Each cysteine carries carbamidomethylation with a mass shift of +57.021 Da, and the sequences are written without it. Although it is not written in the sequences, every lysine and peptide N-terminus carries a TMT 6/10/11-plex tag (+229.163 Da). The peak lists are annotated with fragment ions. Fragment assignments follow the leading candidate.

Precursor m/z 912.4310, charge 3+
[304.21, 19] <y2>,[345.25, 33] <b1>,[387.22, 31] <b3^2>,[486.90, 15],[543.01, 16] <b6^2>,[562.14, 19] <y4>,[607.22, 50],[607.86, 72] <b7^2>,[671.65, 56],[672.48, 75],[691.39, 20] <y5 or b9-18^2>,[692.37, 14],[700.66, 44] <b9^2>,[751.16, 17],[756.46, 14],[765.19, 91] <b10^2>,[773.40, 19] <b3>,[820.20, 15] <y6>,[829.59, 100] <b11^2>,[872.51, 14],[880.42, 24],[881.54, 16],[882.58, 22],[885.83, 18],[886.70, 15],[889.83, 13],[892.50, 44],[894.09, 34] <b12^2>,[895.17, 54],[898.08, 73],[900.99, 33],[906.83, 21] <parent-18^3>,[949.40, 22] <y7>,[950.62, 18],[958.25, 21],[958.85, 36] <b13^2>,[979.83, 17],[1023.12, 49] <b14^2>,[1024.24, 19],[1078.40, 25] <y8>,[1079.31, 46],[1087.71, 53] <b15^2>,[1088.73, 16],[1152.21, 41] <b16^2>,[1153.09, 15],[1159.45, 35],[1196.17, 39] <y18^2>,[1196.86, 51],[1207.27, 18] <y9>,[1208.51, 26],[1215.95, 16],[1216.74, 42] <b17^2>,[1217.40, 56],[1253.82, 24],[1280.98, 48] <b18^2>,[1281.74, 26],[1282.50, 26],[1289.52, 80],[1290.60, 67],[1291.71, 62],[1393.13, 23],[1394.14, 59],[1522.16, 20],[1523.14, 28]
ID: DAKPTLEEGEEEEEEEEER (prob. 99%)
Modified residues: only the fixed ones
Formula: C107[13C]8H181N25[15N]2O49
Calculated mass: 2734.2711 Da
Mass error: +0.0 ppm
Explained intensity: 41%
Backbone bonds with an ion: 14 of 18
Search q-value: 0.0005
From protein: Ankyrin repeat domain-containing protein SOWAHC (Sowahc, Q8C0J6)
Protein positions: 475-493
Order not shown by the fragments: A2-K3, P4-L6, E8-G9

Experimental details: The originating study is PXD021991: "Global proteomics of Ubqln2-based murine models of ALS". The study's record names Homo sapiens and Mus musculus. The sample: material: hippocampus; tmt channels: Ubqln2 knockout and wild type littermates mixed; method: TMT10-plex SPS-MS3, Orbitrap Fusion; fraction: 4. Enzymatic digestion was performed using trypsin. Note that fragmentation was by CID. Fragment masses are of low resolution, good to about 0.5 m/z.